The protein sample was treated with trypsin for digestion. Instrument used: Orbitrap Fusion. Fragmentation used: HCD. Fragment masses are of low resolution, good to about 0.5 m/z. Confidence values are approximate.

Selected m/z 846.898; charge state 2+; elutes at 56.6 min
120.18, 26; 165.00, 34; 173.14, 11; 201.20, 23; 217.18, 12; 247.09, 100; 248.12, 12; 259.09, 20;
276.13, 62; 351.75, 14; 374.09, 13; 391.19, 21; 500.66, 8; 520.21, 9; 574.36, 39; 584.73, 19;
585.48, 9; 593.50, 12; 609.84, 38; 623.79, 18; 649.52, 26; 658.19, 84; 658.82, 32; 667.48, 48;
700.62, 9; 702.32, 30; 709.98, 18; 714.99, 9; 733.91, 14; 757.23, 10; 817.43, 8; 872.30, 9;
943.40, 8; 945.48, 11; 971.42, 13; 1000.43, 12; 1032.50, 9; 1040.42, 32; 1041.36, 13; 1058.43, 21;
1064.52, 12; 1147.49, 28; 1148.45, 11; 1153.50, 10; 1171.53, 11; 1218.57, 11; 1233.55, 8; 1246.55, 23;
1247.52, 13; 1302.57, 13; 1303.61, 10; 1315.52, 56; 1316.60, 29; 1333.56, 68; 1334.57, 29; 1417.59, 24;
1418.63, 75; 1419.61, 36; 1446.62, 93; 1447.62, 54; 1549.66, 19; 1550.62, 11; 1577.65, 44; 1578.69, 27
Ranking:
#1 FQDEEVQRDVSIMP (99%)
Modifications: none
Elemental formula: C72H113N19O26S
Calculated monoisotopic mass: 1691.7825 Da
Matched intensity: 53%
Cleavages seen: 11 of 13
Neutral mass: 1691.781 Da
Labelled peaks: 247.09 is y2; 259.09 is b2-NH3; 276.13 is b2; 374.09 is b3-NH3; 391.19 is b3; 520.21 is b4; 574.36 is b9++; 623.79 is b10++; 667.48 is b11++; 817.43 is y7; 945.48 is y8; 1032.50 is b8; 1147.49 is b9; 1148.45 is b9 13C; 1218.57 is a10; 1246.55 is b10; 1247.52 is b10 13C; 1302.57 is y11; 1303.61 is y11 13C; 1315.52 is b11-H2O; 1333.56 is b11; 1334.57 is b11 13C; 1417.59 is y12; 1446.62 is b12; 1447.62 is b12 13C; 1577.65 is b13; 1578.69 is b13 13C